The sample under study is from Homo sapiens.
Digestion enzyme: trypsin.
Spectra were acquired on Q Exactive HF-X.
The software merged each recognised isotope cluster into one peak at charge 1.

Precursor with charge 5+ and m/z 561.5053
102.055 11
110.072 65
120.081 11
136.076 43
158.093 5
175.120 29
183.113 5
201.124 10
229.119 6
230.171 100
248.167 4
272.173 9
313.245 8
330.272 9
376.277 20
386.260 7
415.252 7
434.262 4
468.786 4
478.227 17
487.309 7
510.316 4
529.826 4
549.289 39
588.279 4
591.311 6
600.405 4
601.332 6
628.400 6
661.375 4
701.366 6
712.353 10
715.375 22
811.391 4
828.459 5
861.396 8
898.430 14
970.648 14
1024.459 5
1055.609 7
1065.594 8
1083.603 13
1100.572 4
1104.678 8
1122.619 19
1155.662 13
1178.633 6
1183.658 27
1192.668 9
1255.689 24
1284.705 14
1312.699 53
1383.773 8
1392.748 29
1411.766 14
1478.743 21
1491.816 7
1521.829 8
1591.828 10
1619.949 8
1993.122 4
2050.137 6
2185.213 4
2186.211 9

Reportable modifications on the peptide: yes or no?
Yes. Modification(s): a TMT 6/10/11-plex tag on the N-terminus, a TMT 6/10/11-plex tag on K6 and a TMT 6/10/11-plex tag on K10.

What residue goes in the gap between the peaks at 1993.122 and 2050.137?
A difference of 57.015 is observed; it matches glycine (G), residue mass 57.021.

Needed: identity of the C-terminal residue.
The residue is arginine (R).

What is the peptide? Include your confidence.
(tmt)-FGDYNK(tmt)EVHK(tmt)SGYLSSER (confident, 99%)

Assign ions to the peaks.
175.12: y(1)
478.23: y(4)
591.31: y(5)
811.39: y(7)
898.43: y(8)
1255.69: y(9)
1392.75: y(10)
1491.82: y(11)
434.26: b(2)
549.29: b(3)
712.35: b(4)
1183.66: b(6)
1312.70: b(7)
1411.77: b(8)
1993.12: b(11)
2050.14: b(12)
158.09: y(1)-NH3
1155.66: a(6)
1284.71: a(7)
1383.77: a(8)
183.11: LS-H2O internal
201.12: LS internal
229.12: EV internal
487.31: K(tmt)E internal
102.06: Imm-E
110.07: Imm-H
120.08: Imm-F
136.08: Imm-Y
230.17: intact tag

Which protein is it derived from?
Ezrin (EZR, P15311), residues 134 to 151.

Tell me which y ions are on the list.
y1, y4, y5, y7, y8, y9, y10 and y11.

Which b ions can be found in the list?
b2, b3, b4, b6, b7, b8, b11 and b12.

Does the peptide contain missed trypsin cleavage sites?
2, located after K6 and K10.